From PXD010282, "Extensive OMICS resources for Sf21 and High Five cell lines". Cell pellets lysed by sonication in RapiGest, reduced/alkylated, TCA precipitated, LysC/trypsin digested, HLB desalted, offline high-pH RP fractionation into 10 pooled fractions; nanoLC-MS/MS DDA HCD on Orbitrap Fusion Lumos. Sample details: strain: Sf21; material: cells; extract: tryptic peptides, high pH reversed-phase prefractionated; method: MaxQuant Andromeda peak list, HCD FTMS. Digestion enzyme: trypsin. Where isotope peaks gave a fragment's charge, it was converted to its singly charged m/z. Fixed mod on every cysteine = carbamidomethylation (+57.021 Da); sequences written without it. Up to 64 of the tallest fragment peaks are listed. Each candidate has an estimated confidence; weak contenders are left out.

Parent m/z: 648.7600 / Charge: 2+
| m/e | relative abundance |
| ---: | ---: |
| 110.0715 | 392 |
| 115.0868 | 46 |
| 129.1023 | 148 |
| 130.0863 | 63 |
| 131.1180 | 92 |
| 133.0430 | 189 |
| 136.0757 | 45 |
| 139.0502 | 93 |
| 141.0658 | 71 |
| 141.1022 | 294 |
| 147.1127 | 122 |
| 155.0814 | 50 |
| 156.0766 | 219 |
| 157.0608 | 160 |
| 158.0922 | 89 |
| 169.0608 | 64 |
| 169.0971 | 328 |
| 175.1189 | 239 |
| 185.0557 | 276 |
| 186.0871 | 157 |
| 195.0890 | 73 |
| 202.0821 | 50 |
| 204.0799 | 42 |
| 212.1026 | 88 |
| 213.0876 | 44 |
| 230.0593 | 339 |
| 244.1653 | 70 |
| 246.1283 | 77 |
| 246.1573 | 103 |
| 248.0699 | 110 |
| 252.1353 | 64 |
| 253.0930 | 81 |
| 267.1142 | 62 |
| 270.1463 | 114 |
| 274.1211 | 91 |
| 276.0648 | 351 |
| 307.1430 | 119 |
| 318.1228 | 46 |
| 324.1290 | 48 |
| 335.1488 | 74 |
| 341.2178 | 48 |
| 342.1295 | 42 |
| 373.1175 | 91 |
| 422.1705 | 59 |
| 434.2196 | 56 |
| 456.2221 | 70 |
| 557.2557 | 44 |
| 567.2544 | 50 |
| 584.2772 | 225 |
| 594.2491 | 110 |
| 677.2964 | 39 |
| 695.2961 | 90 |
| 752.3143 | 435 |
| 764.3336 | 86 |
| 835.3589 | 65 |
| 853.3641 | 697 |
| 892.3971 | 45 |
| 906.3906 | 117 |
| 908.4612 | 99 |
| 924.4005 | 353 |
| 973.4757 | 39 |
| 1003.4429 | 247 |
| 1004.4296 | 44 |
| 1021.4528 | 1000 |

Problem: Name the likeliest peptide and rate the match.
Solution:
- CDPATGTCVCR (99%)

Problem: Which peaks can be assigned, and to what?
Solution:
| m/z | ion |
|---|---|
| 133.0430 | a1+ |
| 141.1022 | PA-CO internal |
| 158.0922 | y1-NH3+ |
| 169.0971 | PA internal |
| 175.1189 | y1+ |
| 213.0876 | DP internal |
| 248.0699 | a2+ |
| 252.1353 | PAT-H2O internal |
| 270.1463 | PAT internal |
| 276.0648 | b2+ |
| 318.1228 | y2-NH3+ |
| 335.1488 | y2+ |
| 373.1175 | b3+ |
| 434.2196 | y3+ |
| 594.2491 | y4+ |
| 695.2961 | y5+ |
| 752.3143 | y6+ |
| 835.3589 | y7-H2O+ |
| 853.3641 | y7+ |
| 906.3906 | y8-H2O+ |
| 924.4005 | y8+ |
| 1003.4429 | y9-H2O+ |
| 1004.4296 | y9-NH3+ |
| 1021.4528 | y9+ |